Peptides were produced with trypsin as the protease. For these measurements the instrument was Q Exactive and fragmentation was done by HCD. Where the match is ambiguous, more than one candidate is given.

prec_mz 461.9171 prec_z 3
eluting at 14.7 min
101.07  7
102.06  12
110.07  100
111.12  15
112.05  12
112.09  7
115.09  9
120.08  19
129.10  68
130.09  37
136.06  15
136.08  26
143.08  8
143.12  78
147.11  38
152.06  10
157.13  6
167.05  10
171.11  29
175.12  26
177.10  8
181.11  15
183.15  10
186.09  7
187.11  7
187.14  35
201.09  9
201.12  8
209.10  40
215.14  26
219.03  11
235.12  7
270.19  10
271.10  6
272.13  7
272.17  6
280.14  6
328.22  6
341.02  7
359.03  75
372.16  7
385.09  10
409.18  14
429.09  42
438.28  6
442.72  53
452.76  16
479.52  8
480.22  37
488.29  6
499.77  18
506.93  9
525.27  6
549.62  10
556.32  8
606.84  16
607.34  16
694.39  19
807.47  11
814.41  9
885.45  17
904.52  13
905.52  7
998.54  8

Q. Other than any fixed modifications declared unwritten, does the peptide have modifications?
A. Negative.

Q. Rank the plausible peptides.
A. HAAEAPLYRVEK
Estimated confidence: high

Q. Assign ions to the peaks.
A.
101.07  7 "none"
102.06  12 "imm(E)"
110.07  100 "imm(H)"
111.12  15 "none"
112.05  12 "none"
112.09  7 "imm(R-17)"
115.09  9 "none"
120.08  19 "none"
129.10  68 "y1-18"
130.09  37 "y1-17"
136.06  15 "none"
136.08  26 "imm(Y)"
143.08  8 "none"
143.12  78 "none"
147.11  38 "y1"
152.06  10 "none"
157.13  6 "none"
167.05  10 "none"
171.11  29 "none"
175.12  26 "none"
177.10  8 "none"
181.11  15 "a2"
183.15  10 "none"
186.09  7 "none"
187.11  7 "none"
187.14  35 "none"
201.09  9 "none"
201.12  8 "none"
209.10  40 "b2"
215.14  26 "none"
219.03  11 "none"
235.12  7 "none"
270.19  10 "none"
271.10  6 "none"
272.13  7 "AAE internal"
272.17  6 "none"
280.14  6 "b3"
328.22  6 "none"
341.02  7 "none"
359.03  75 "none"
372.16  7 "none"
385.09  10 "none"
409.18  14 "b4"
429.09  42 "none"
438.28  6 "none"
442.72  53 "none"
452.76  16 "y7^2+"
479.52  8 "none"
480.22  37 "b5"
488.29  6 "y8^2+"
499.77  18 "none"
506.93  9 "none"
525.27  6 "none"
549.62  10 "none"
556.32  8 "none"
606.84  16 "none"
607.34  16 "none"
694.39  19 "y5"
807.47  11 "y6"
814.41  9 "none"
885.45  17 "none"
904.52  13 "y7"
905.52  7 "none"
998.54  8 "none"